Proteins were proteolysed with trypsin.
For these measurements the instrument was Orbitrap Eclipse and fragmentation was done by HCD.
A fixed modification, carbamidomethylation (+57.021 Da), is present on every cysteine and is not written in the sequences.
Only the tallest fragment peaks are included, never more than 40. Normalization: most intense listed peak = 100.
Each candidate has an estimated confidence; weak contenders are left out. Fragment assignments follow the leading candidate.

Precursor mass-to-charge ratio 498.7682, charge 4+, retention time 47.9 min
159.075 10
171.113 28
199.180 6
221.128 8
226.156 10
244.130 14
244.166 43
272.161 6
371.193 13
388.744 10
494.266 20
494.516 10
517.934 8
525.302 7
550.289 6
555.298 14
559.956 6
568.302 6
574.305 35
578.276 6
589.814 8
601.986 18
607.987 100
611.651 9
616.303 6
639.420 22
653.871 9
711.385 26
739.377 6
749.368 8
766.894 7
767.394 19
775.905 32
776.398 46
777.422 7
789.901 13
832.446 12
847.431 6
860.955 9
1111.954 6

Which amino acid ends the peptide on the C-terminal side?
Residue: lysine (K).

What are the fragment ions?
  244.166 y2
  639.420 y6
  388.744 y7++
  525.302 y9++
  589.814 y10++
  653.871 y11++
  711.385 y12++
  775.905 y13++
  832.446 y14++
  555.298 y14+++
  860.955 y15++
  574.305 y15+++
  607.987 y16+++
  171.113 b2
  272.161 b3
  226.156 y2-H2O
  766.894 y13-H2O++
  767.394 y13-NH3++
  494.266 prec-H2O++++
  494.516 prec-NH3++++
  159.075 internal-TG
  244.130 internal-DK

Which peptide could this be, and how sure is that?
GITGIEDKESWHGKPLPK
Probability correct: 0.99
Next best: none found

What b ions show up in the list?
b2 and b3.